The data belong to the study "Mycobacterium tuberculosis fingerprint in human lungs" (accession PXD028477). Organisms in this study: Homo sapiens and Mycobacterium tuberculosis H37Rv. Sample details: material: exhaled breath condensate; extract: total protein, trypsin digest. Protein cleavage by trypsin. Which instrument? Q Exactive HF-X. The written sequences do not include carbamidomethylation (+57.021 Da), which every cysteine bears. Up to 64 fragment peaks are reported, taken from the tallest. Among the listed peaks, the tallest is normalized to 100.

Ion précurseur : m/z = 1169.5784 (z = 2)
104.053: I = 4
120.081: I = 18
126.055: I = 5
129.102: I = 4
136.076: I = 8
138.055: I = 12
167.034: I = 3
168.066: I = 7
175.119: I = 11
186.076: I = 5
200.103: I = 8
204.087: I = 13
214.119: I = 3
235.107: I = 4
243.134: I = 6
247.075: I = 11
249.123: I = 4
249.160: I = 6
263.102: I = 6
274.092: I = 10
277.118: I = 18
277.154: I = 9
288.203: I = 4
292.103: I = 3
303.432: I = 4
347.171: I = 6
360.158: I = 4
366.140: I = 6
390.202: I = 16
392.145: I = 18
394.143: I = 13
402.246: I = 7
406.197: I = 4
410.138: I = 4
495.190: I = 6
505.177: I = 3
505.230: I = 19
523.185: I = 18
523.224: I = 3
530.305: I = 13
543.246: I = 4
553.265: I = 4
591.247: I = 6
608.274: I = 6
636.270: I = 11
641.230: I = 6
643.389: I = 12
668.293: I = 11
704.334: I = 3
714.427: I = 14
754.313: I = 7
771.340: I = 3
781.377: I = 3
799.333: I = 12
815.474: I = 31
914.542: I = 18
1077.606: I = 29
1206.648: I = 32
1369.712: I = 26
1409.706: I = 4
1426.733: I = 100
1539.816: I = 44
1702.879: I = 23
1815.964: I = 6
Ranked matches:
  MDFELYLGYEYVTALQNLR, almost certain
Molecular formula: C108H160N24O32S
Error: +3.0 ppm
Backbone bonds with an ion: 17 of 18
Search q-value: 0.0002
Organism: Bos taurus
Peak assignments: {"imm. M": 104.053, "imm. F": 120.081, "imm. Y": 136.076, "y1": 175.119, "DF-CO internal": 235.107, "EL internal": 243.134, "b2": 247.075, "FE-CO internal": 249.123, "LY-CO internal": 249.160, "DF internal": 263.102, "FE internal": 277.118, "LY internal": 277.154, "y2": 288.203, "FEL internal": 390.202, "DFE internal": 392.145, "b3": 394.143, "y3": 402.246, "ELY internal": 406.197, "a4": 495.190, "b4-H2O": 505.177, "DFEL internal": 505.230, "b4": 523.185, "y4": 530.305, "FELY internal": 553.265, "a5": 608.274, "b5": 636.270, "y5": 643.389, "y6": 714.427, "a6": 771.340, "b6": 799.333, "y7": 815.474, "y8": 914.542, "y9": 1077.606, "y10": 1206.648, "y11": 1369.712, "y12-NH3": 1409.706, "y12": 1426.733, "y13": 1539.816, "y14": 1702.879, "y15": 1815.964}